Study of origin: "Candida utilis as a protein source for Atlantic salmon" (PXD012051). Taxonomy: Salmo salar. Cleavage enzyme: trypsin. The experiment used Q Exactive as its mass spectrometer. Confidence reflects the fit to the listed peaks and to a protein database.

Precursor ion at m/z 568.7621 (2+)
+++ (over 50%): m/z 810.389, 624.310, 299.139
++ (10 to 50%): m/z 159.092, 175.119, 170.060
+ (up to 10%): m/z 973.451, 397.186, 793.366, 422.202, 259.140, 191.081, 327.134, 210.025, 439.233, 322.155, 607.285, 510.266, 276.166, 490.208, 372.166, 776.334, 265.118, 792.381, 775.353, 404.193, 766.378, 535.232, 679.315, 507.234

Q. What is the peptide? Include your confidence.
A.
#1 YYWGGAYTR: high

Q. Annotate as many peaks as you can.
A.
- imm(W), 159.092
- y(1), 175.119
- y(2)-NH3, 259.140
- internal YT, 265.118
- y(2), 276.166
- a(2), 299.139
- b(2), 327.134
- internal WGGA, 372.166
- y(7)-NH3 2+, 397.186
- y(3)-NH3, 422.202
- y(3), 439.233
- y(4), 510.266
- y(6)-NH3, 607.285
- y(6), 624.310
- y(7)-H2O, 792.381
- y(7)-NH3, 793.366
- y(7), 810.389
- y(8), 973.451

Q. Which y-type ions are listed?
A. y1, y2, y3, y4, y6, y7 and y8.

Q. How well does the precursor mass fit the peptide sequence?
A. The error is +0.8 ppm relative to the theoretical m/z of 568.7616.

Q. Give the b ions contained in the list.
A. b2.